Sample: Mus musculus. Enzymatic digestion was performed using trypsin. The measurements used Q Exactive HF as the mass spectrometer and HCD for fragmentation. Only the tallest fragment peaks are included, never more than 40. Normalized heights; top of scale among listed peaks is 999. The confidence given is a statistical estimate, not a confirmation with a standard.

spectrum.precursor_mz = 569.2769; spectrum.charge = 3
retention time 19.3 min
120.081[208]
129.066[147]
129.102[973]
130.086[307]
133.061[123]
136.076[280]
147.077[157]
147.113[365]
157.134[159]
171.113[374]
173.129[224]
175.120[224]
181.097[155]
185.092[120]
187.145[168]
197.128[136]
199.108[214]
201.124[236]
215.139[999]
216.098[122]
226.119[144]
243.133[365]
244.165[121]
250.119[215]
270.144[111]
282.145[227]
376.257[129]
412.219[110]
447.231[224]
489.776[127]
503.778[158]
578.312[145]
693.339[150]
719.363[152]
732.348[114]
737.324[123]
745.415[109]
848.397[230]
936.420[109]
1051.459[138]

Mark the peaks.
147.11: y1+
376.26: y3+
578.31: y5+
693.34: y6+
936.42: y8+
1051.46: y9+
732.35: y13++
243.13: b2+
129.10: y1-H2O+
130.09: y1-NH3+
215.14: a2+

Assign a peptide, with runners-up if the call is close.
LEPTTLDNEDSDTKK
Confidence: secure
Next best: nothing close

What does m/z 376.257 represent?
m/z 376.257 is labelled y3+, which refers to the last 3 residues (TKK), charge 1+.

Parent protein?
Excitatory amino acid transporter 3 (Slc1a1, P51906), residues 486 to 500.